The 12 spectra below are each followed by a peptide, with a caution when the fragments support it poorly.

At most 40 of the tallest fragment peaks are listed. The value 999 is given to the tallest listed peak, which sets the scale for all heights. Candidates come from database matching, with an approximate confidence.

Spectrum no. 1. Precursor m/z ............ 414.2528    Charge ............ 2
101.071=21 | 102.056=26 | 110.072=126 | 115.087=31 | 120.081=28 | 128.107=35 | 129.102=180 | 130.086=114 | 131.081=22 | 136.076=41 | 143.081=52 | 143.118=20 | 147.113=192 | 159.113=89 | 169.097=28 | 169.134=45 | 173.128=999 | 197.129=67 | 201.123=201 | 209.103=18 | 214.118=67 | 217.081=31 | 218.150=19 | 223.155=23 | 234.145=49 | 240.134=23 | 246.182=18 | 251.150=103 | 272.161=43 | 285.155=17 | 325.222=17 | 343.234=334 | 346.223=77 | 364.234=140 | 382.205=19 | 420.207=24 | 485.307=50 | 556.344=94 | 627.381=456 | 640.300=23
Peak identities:
115.087 → internal-AA-CO
129.102 → y1-H2O
130.086 → y1-NH3
143.081 → internal-AA
147.113 → y1
169.097 → internal-AP
169.134 → internal-PV-CO
173.128 → a2
197.129 → internal-PV
201.123 → b2
214.118 → internal-AAA
240.134 → internal-AAP
246.182 → y2
272.161 → b3
285.155 → internal-AAAA
325.222 → y3-H2O
343.234 → y3
485.307 → y5
556.344 → y6
627.381 → y7
ID: SIAAAAPVK
Confidence: strong, 90%

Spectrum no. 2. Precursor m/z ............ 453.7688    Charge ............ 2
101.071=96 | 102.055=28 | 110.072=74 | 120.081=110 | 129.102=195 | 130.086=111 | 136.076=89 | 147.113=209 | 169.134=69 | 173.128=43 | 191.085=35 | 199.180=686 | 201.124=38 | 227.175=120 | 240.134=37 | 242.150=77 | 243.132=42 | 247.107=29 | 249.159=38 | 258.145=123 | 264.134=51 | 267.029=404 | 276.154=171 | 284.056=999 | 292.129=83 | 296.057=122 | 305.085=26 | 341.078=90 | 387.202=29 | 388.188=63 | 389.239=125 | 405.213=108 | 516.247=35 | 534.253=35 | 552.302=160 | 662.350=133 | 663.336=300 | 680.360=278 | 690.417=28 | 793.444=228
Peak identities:
101.071 → Imm-Q
102.055 → Imm-E
129.102 → y1-H2O
130.086 → y1-NH3
136.076 → Imm-Y
147.113 → y1
199.180 → a2
227.175 → b2
242.150 → internal-LQ
243.132 → internal-LE
258.145 → y2-H2O
264.134 → internal-QY-CO
276.154 → y2
292.129 → internal-QY
389.239 → y3
405.213 → internal-LQY
534.253 → internal-QYLE
552.302 → y4
662.350 → y5-H2O
663.336 → y5-NH3
680.360 → y5
793.444 → y6
ID: LLQYLEK
Confidence: very strong, 98%

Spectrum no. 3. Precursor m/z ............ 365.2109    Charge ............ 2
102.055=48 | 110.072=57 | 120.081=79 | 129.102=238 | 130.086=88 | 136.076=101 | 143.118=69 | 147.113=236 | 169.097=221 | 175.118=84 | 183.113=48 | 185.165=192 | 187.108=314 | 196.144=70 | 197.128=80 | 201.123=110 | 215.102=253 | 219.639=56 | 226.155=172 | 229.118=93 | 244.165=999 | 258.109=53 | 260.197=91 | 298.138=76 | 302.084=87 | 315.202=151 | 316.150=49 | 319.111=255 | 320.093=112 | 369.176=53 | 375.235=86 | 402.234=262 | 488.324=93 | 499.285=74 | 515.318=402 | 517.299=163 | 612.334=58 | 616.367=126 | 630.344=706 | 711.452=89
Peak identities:
129.102 → y1-H2O
130.086 → y1-NH3
147.113 → y1
169.097 → internal-AP
183.113 → internal-LS-H2O
187.108 → a2
201.123 → internal-LS
215.102 → b2
226.155 → y2-H2O
229.118 → internal-DL
244.165 → y2
298.138 → internal-DLS-H2O
315.202 → y3
316.150 → internal-DLS
402.234 → y4
515.318 → y5
612.334 → y6-H2O
630.344 → y6
ID: VDLSAPK
Confidence: weak, 50%
Close rivals: VDISAPK (weak, 50%)
These differ only by I and L, which have the same mass.

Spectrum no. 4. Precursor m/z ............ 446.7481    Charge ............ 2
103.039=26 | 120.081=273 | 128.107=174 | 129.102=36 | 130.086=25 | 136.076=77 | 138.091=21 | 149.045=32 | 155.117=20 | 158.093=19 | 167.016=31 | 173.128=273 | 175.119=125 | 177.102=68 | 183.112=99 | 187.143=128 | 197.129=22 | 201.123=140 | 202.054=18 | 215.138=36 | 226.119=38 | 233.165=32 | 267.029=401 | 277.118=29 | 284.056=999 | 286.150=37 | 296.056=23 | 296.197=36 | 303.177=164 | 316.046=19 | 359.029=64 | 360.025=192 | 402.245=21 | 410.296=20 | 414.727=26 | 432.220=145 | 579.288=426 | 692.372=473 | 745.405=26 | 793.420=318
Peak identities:
120.081 → Imm-F
158.093 → y1-NH3
173.128 → a2
175.119 → y1
183.112 → b2-H2O
187.143 → internal-TL-CO
197.129 → internal-TL-H2O
201.123 → b2
215.138 → internal-TL
277.118 → internal-FE
286.150 → y2-NH3
296.197 → b3-H2O
303.177 → y2
432.220 → y3
579.288 → y4
692.372 → y5
793.420 → y6
ID: VTLFEQR
Confidence: very strong, 98%

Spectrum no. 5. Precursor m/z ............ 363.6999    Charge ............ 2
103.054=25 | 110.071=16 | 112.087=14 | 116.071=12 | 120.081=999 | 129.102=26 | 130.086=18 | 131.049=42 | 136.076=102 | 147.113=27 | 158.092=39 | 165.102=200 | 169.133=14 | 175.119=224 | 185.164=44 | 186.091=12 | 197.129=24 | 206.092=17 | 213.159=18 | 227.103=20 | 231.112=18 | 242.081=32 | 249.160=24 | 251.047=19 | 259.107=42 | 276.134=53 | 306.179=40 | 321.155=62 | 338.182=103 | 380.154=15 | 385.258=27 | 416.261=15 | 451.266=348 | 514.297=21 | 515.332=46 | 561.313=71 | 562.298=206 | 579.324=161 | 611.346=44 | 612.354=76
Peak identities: -
ID: unassigned

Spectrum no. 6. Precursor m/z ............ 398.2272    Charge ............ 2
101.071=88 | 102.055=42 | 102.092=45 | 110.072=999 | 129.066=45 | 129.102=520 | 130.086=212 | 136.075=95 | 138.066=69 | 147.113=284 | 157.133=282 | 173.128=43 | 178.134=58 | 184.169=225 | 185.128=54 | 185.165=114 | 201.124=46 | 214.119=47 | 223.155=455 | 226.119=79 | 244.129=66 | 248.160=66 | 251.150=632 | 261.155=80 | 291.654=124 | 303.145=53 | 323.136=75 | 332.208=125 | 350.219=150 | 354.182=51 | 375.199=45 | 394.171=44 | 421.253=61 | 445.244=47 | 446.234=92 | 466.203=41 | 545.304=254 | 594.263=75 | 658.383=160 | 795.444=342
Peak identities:
110.072 → Imm-H
129.102 → y1-H2O
130.086 → y1-NH3
147.113 → y1
223.155 → a2
244.129 → y2-NH3
251.150 → b2
261.155 → y2
332.208 → b3-H2O
350.219 → b3
375.199 → y3
421.253 → b4
446.234 → y4
545.304 → y5
658.383 → y6
795.444 → parent
ID: HLVANNK
Confidence: strong, 95%

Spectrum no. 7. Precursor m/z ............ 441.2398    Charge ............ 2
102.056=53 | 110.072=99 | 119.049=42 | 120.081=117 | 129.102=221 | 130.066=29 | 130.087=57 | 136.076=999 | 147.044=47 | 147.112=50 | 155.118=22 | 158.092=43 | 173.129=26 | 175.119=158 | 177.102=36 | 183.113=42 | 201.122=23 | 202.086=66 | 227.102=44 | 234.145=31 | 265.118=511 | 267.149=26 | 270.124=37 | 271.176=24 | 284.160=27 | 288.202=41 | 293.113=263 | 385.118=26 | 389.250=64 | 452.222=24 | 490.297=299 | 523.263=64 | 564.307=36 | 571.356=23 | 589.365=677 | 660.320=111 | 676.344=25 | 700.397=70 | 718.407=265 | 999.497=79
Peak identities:
102.056 → Imm-E
136.076 → Imm-Y
158.092 → y1-NH3
173.129 → internal-VT-CO
175.119 → y1
183.113 → internal-VT-H2O
201.122 → internal-VT
265.118 → a2
271.176 → y2-NH3
288.202 → y2
293.113 → b2
389.250 → y3
490.297 → y4
571.356 → y5-H2O
589.365 → y5
700.397 → y6-H2O
718.407 → y6
ID: YEVTTLR
Confidence: very strong, 98%

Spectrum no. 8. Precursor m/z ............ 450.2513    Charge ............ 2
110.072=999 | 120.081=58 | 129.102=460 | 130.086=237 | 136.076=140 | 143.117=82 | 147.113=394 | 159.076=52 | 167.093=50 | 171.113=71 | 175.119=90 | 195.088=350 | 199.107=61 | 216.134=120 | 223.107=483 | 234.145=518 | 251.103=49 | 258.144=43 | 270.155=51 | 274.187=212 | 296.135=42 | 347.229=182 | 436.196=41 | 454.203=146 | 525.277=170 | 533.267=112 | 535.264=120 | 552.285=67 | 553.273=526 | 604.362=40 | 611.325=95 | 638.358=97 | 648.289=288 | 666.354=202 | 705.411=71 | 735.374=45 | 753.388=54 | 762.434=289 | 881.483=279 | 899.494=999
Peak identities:
110.072 → Imm-H
129.102 → y1-H2O
130.086 → y1-NH3
147.113 → y1
159.076 → internal-GT
167.093 → a2
195.088 → b2
216.134 → y2-H2O
234.145 → y2
258.144 → internal-TGV
296.135 → b3
347.229 → y3
436.196 → b5-H2O
454.203 → b5
525.277 → a6
535.264 → b6-H2O
553.273 → b6
604.362 → y6
638.358 → a7
666.354 → b7
705.411 → y7
735.374 → b8-H2O
753.388 → b8
762.434 → y8
899.494 → parent
ID: HGTTGVLSK
Confidence: very strong, 98%

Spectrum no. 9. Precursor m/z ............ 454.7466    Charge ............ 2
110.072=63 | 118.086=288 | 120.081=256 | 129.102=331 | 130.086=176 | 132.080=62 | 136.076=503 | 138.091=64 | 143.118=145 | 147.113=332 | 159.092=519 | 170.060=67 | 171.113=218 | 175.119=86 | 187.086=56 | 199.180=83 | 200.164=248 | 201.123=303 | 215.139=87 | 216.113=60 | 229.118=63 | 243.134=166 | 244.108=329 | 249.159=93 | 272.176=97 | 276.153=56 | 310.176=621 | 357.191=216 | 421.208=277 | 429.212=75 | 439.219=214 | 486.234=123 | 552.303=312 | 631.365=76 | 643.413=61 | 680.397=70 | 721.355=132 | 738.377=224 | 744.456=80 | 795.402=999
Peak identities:
129.102 → y1-H2O
130.086 → y1-NH3
136.076 → Imm-Y
143.118 → a2
147.113 → y1
159.092 → Imm-W
171.113 → b2
215.139 → internal-IE-CO
216.113 → internal-GW-CO
243.134 → internal-IE
244.108 → internal-GW
310.176 → y2
357.191 → b3
421.208 → y3-H2O
429.212 → internal-WIE
439.219 → y3
486.234 → internal-GWIE
552.303 → y4
721.355 → y5-NH3
738.377 → y5
795.402 → y6
ID: IGWIEYK
Confidence: strong, 95%

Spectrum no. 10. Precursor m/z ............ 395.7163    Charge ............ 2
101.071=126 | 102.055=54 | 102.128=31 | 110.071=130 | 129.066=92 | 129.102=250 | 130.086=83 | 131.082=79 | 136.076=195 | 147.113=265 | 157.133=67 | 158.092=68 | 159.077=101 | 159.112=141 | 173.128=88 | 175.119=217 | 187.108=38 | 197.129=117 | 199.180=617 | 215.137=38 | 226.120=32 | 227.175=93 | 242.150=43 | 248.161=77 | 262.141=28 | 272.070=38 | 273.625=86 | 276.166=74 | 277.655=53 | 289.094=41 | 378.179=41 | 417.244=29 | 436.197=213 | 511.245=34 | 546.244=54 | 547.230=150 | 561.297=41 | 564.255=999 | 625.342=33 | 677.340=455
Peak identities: -
ID: not identified

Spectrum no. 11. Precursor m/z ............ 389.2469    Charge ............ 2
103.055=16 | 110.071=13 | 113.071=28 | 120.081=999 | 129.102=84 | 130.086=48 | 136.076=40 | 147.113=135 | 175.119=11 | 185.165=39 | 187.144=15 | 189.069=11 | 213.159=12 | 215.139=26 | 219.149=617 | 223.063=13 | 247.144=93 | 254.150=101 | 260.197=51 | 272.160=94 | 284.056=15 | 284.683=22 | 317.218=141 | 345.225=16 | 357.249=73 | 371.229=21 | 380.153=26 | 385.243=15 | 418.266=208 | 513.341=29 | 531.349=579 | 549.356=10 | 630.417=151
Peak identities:
120.081 → Imm-F
129.102 → y1-H2O
130.086 → y1-NH3
147.113 → y1
185.165 → internal-VI-CO
187.144 → internal-IT-CO
213.159 → internal-VI
215.139 → internal-IT
219.149 → a2
247.144 → b2
254.150 → internal-ITG-H2O
260.197 → y2
272.160 → internal-ITG
317.218 → y3
371.229 → internal-VITG
385.243 → internal-ITGL
418.266 → y4
513.341 → y5-H2O
531.349 → y5
630.417 → y6
ID: FVITGLK
Confidence: strong, 95%

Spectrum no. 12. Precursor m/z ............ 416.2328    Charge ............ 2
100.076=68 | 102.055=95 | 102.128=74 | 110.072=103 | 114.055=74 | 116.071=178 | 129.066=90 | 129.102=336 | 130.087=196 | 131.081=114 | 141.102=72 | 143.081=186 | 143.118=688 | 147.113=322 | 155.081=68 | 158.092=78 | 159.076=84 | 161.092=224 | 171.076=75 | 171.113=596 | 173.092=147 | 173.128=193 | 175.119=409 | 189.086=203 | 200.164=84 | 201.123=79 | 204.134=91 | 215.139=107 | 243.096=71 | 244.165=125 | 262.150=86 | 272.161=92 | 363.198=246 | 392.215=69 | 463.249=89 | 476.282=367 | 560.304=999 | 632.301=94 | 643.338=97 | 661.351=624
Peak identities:
129.102 → y1-H2O
130.087 → y1-NH3
131.081 → internal-AS-CO
143.118 → a2
147.113 → y1
159.076 → internal-AS
171.113 → b2
201.123 → y2-NH3
244.165 → a3
272.161 → b3
392.215 → y4
463.249 → y5
560.304 → y6
643.338 → y7-H2O
661.351 → y7
ID: AVTPASSAK
Confidence: strong, 90%

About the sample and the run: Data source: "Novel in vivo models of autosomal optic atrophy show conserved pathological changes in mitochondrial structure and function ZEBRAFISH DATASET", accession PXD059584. The analysed material came from Danio rerio. Protease: trypsin. Which instrument? Q Exactive. Where isotope peaks gave a fragment's charge, it was converted to its singly charged m/z.